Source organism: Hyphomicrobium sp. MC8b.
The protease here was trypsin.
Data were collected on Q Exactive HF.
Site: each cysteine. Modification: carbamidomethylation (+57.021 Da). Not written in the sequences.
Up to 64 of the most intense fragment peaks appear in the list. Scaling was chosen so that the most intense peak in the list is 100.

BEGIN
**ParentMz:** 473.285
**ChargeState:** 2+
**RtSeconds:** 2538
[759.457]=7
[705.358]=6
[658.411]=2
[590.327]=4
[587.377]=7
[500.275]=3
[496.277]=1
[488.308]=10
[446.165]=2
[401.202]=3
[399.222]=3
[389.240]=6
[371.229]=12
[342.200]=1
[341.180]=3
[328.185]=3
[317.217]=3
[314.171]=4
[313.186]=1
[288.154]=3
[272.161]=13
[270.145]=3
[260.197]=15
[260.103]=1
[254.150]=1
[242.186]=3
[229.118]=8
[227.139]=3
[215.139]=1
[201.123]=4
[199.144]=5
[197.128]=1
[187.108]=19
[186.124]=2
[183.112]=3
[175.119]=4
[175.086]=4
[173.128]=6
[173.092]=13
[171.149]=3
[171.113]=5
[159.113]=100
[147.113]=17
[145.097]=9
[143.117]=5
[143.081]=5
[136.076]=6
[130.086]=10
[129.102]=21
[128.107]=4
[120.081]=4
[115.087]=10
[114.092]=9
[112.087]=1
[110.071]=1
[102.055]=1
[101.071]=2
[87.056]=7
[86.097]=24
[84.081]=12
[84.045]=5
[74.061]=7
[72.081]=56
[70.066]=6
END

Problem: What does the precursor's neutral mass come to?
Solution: From (m/z − 1.00728) × 2 we get 944.555 Da.

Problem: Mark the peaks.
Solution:
m/z 159.113: a2+
m/z 72.081: Imm-V
m/z 86.097: Imm-L/I
m/z 129.102: y1-H2O+
m/z 187.108: b2+
m/z 147.113: y1+
m/z 260.197: y2+
m/z 173.092: int(TA)
m/z 272.161: int(VTA)
m/z 371.229: y3-H2O+
m/z 84.081: Imm-K-NH3
m/z 488.308: y4+
m/z 130.086: y1-NH3+
m/z 145.097: int(TA-CO)
m/z 229.118: int(VE)
m/z 587.377: y5+
m/z 759.457: y7+
m/z 74.061: Imm-T
m/z 389.240: y3+
m/z 173.128: int(VT-CO)
m/z 199.144: int(VV)
m/z 143.117: int(AV-CO)
m/z 171.113: int(AV)
m/z 84.045: Imm-E-H2O
m/z 201.123: int(VT)
m/z 171.149: int(VV-CO)
m/z 328.185: int(VVE)
m/z 270.145: b3-H2O+
m/z 183.112: int(VT-H2O)
m/z 242.186: y2-H2O+
m/z 288.154: b3+
m/z 399.222: int(AVVE)
m/z 341.180: b4-H2O+
m/z 658.411: y6+
m/z 102.055: Imm-E
m/z 254.150: int(VTA-H2O)
m/z 342.200: int(VEL)

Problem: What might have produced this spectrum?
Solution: SVTAVVELK (very high)

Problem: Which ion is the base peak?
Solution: The peak at m/z 159.113 belongs to a2+, i.e. the first 2 residues (SV), charge 1+, minus CO.

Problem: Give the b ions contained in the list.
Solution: b2 and b3.